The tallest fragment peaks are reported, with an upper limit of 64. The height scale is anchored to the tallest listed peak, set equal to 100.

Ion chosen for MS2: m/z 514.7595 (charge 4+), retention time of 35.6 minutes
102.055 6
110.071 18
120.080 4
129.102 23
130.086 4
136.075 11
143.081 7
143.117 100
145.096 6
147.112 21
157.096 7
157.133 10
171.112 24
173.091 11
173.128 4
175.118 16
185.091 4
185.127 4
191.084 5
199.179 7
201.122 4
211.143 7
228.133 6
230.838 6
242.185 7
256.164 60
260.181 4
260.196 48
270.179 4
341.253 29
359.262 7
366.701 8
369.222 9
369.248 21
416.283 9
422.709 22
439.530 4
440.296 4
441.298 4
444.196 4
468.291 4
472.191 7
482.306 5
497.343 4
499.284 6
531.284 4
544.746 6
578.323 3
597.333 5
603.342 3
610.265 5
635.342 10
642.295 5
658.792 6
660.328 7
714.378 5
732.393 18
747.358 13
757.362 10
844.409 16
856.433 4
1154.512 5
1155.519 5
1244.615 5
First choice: GIGLGNYHPATENPGTSSKR 0.90
Modified residues: none
Calculated monoisotopic mass: 2055.0134 Da
Share of listed intensity explained: 33%
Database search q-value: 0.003
Organism: Homo sapiens
Peak labels:
102.055 6 immonium E
110.071 18 immonium H
120.080 4 ?
129.102 23 ?
130.086 4 ?
136.075 11 immonium Y
143.081 7 ?
143.117 100 a2
145.096 6 ?
147.112 21 ?
157.096 7 ?
157.133 10 ?
171.112 24 b2
173.091 11 ?
173.128 4 ?
175.118 16 y1
185.091 4 ?
185.127 4 ?
191.084 5 ?
199.179 7 ?
201.122 4 ?
211.143 7 ?
228.133 6 b3
230.838 6 ?
242.185 7 ?
256.164 60 ?
260.181 4 ?
260.196 48 ?
270.179 4 ?
341.253 29 ?
359.262 7 ?
366.701 8 y7^2
369.222 9 ?
369.248 21 ?
416.283 9 ?
422.709 22 ?
439.530 4 ?
440.296 4 ?
441.298 4 ?
444.196 4 ?
468.291 4 ?
472.191 7 GNYH internal
482.306 5 ?
497.343 4 ?
499.284 6 ?
531.284 4 ?
544.746 6 ?
578.323 3 y5
597.333 5 ?
603.342 3 ?
610.265 5 ?
635.342 10 y6
642.295 5 ?
658.792 6 ?
660.328 7 ?
714.378 5 y7-18
732.393 18 y7
747.358 13 ?
757.362 10 ?
844.409 16 ?
856.433 4 ?
1154.512 5 ?
1155.519 5 ?
1244.615 5 y12
Likely also present: ALPSEELNR (2+), giving 185.127 is b2; 531.284 is y4; 660.328 is y5; 747.358 is y6; 844.409 is y7

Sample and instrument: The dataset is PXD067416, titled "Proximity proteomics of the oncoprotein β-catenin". The biological source of the sample is Homo sapiens. Digest: trypsin. Acquired on LTQ Orbitrap Velos with HCD.